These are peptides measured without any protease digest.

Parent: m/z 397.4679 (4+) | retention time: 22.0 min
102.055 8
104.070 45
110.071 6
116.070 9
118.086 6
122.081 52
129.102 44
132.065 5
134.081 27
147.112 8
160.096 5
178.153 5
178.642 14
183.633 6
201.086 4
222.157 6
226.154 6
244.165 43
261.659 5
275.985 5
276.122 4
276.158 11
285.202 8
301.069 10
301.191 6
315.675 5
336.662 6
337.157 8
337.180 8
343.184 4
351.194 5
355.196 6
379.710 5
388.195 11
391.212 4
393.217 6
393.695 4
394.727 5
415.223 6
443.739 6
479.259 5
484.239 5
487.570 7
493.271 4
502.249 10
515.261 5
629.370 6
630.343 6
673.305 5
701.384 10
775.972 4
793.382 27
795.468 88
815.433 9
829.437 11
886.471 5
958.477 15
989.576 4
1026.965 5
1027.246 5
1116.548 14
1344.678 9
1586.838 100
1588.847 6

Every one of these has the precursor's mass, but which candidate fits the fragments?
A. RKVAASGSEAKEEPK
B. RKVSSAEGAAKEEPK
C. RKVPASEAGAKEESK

B; RKVSSAEGAAKEEPK. The b and y ion matches total 11 for A, 19 for B and 2 for C.

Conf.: firm, 99%
Labelled peaks: 102.06: Imm-E, 129.10: y1-H2O, 147.11: y1, 183.63: b3-H2O++, 226.15: y2-H2O, 244.17: y2, 285.20: b2, 315.68: y5++, 351.19: y6++, 355.20: y3-H2O, 379.71: b7++, 415.22: y8++, 443.74: b9++, 479.26: b10++, 484.24: y4-H2O, 502.25: y4, 515.26: y10++, 629.37: b6, 630.34: y5, 701.38: y6, 815.43: b8, 829.44: y8, 886.47: b9, 958.48: y9, 1116.55: y11, 1586.84: precursor